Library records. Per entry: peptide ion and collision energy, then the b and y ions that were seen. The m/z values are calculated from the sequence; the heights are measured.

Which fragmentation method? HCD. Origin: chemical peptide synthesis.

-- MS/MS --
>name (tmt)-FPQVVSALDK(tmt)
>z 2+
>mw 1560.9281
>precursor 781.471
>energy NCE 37
376.276	95 = y1,
377.239	100 = b1,
474.291	6 = b2,
491.303	26 = y2,
593.356	3 = y9++,
602.350	28 = b3,
604.387	22 = y3,
675.424	20 = y4,
701.418	25 = b4,
762.456	49 = y5,
800.487	17 = b5,
861.524	34 = y6,
887.519	9 = b6,
958.556	8 = b7,
960.593	17 = y7,
1071.640	7 = b8,
1088.651	5 = y8,
1185.704	52 = y9

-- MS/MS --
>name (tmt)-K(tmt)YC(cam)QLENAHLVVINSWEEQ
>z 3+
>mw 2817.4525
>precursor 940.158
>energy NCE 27
147.076	64 = y1,
276.119	29 = y2,
405.162	14 = y3,
591.241	14 = y4,
697.879	14 = b7++,
733.397	29 = b8++,
792.316	14 = y6,
801.927	57 = b9++,
858.469	79 = b10++,
905.400	7 = y7,
908.003	100 = b11++,
957.537	93 = b12++,
1014.079	36 = b13++,
1071.101	21 = b14++,
1114.617	14 = b15++,
1207.656	7 = b16++,
1272.178	29 = b17++,
1336.699	7 = b18++

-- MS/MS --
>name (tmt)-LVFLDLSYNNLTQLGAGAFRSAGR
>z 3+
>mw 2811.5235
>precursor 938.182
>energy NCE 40
175.119	18 = y1,
232.140	4 = y2,
303.178	7 = y3,
343.254	60 = b1,
382.712	1 = y7++,
390.210	19 = y4,
411.222	4 = y8++,
442.323	47 = b2,
475.252	9 = y10++,
531.794	4 = y11++,
546.311	2 = y5,
589.391	35 = b3,
595.823	3 = y12++,
646.347	7 = y13++,
693.379	1 = y6,
702.475	23 = b4,
702.889	4 = y14++,
759.910	3 = y15++,
816.932	4 = y16++,
817.502	100 = b5,
821.438	3 = y8,
892.475	3 = y9,
898.464	5 = y17++,
930.586	29 = b6,
941.980	5 = y18++,
949.496	9 = y10,
998.522	42 = y19++,
1017.618	34 = b7,
1056.035	6 = y20++,
1062.580	7 = y11,
1112.577	6 = y21++,
1180.682	4 = b8,
1186.111	11 = y22++,
1190.639	5 = y12,
1235.646	11 = y23++,
1291.687	6 = y13,
1294.724	6 = b9,
1404.771	2 = y14,
1408.767	4 = b10

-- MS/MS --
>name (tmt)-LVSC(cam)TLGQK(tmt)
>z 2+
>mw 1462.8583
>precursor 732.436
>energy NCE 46
343.254	100 = b1,
376.276	32 = y1,
442.323	38 = b2,
504.334	9 = y2,
529.355	20 = b3,
561.356	27 = y3,
674.440	9 = y4,
689.385	19 = b4,
775.488	4 = y5,
790.433	11 = b5,
903.517	3 = b6,
935.518	2 = y6,
960.539	3 = b7,
1022.550	3 = y7,
1121.619	2 = y8

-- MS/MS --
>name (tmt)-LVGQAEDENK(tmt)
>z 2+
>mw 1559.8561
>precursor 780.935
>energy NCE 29
343.254	80 = b1,
376.276	25 = y1,
442.323	80 = b2,
490.319	39 = y2,
499.344	21 = b3,
619.361	100 = y3,
627.403	36 = b4,
698.440	23 = b5,
734.388	30 = y4,
827.482	34 = b6,
863.431	26 = y5,
934.468	32 = y6,
942.509	97 = b7,
1071.552	30 = b8,
1119.548	96 = y8,
1185.595	23 = b9,
1218.616	83 = y9

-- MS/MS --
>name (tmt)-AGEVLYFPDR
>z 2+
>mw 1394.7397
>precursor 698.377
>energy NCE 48
175.119	100 = y1,
290.146	4 = y2,
301.207	18 = b1,
358.229	16 = b2,
387.199	17 = y3,
487.271	99 = b3,
534.267	6 = y4,
586.340	58 = b4,
697.330	3 = y5,
699.424	24 = b5,
810.414	2 = y6,
862.487	3 = b6,
909.483	2 = y7

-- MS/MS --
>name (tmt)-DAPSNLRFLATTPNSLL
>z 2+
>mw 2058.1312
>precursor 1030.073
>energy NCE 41
132.102	2 = y1,
245.186	4 = y2,
345.197	100 = b1,
416.234	40 = b2,
513.287	4 = b3,
543.314	10 = y5,
565.811	5 = b8++,
600.319	7 = b4,
622.353	8 = b9++,
644.361	3 = y6,
657.872	8 = b10++,
708.396	6 = b11++,
714.362	23 = b5,
745.409	6 = y7,
758.920	7 = b12++,
807.446	2 = b13++,
827.446	9 = b6,
864.468	15 = b14++,
907.984	4 = b15++,
983.547	2 = b7,
1232.700	2 = y11,
1314.737	1 = b10,
1516.832	1 = b12,
1643.911	3 = y15,
1714.949	6 = y16

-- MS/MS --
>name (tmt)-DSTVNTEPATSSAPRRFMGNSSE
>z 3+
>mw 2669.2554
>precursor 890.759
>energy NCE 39
148.060	16 = y1,
235.092	16 = y2,
322.124	4 = y3,
345.197	66 = b1,
432.229	29 = b2,
533.277	100 = b3,
590.780	7 = y10++,
626.299	4 = y11++,
632.345	92 = b4,
669.815	3 = y12++,
713.331	7 = y13++,
746.388	81 = b5,
763.854	3 = y14++,
799.373	2 = y15++,
847.436	34 = b6,
847.899	51 = y16++,
912.421	4 = y17++,
927.399	9 = y8,
962.945	3 = y18++,
976.478	48 = b7,
1019.966	9 = y19++,
1069.500	5 = y20++,
1144.568	4 = b9,
1163.540	38 = y22++,
1180.553	4 = y10,
1425.654	2 = y13,
1694.792	3 = y16

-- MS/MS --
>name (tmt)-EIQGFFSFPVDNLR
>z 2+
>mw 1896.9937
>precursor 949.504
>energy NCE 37
175.119	36 = y1,
288.203	8 = y2,
359.213	100 = b1,
402.246	99 = y3,
472.297	39 = b2,
517.273	6 = y4,
600.355	27 = b3,
616.341	1 = y5,
657.377	20 = b4,
713.394	18 = y6,
804.445	19 = b5,
860.462	5 = y7,
947.495	8 = y8,
951.514	11 = b6,
1038.546	13 = b7,
1094.563	8 = y9,
1185.614	7 = b8,
1241.631	4 = y10,
1298.653	12 = y11,
1426.711	7 = y12,
1496.762	3 = b11,
1539.795	7 = y13,
1723.889	2 = b13

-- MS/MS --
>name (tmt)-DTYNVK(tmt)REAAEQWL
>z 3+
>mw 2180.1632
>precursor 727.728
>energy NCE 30
318.181	67 = y2,
345.197	100 = b1,
868.473	67 = y12++,
918.994	100 = y13++,
932.502	100 = b12++

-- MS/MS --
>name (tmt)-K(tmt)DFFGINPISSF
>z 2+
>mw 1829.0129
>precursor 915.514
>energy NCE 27
166.086	3 = y1,
253.118	2 = y2,
340.150	5 = y3,
550.287	34 = y5,
583.852	13 = b6++,
587.428	3 = b1,
640.874	100 = b7++,
664.330	7 = y6,
689.400	43 = b8++,
702.455	12 = b2,
745.942	77 = b9++,
789.458	39 = b10++,
832.974	10 = b11++,
834.436	1 = y8,
849.523	3 = b3,
996.592	4 = b4,
1053.613	3 = b5,
1128.572	1 = y10,
1166.697	10 = b6,
1280.740	22 = b7

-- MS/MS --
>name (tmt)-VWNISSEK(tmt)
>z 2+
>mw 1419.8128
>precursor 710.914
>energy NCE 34
329.239	100 = b1,
376.276	39 = y1,
505.318	11 = y2,
515.318	26 = b2,
592.350	18 = y3,
629.361	37 = b3,
679.382	63 = y4,
742.445	32 = b4,
792.466	21 = y5,
829.477	11 = b5,
906.509	29 = y6,
916.509	4 = b6,
1045.552	9 = b7,
1092.589	59 = y7